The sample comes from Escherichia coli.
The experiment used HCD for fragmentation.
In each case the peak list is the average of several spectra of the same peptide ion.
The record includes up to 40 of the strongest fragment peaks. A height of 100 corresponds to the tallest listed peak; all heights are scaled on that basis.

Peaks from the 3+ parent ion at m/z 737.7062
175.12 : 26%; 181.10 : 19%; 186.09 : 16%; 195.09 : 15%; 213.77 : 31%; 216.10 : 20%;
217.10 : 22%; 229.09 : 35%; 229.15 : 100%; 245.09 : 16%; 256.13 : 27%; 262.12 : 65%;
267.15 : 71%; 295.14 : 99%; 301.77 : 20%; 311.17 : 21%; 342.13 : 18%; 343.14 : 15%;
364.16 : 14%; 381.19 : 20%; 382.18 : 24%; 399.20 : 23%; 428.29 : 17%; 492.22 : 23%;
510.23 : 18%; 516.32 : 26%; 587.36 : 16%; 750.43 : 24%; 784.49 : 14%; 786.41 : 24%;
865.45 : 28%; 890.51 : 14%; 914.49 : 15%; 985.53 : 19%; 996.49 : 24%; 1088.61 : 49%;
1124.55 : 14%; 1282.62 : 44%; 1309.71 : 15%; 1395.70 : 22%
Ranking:
#1 HFQGDADNDQLSVTPLVGLGK (prob. 0.60)
Peaks accounted for:
y13-NH3+	1309.71
y8+	784.49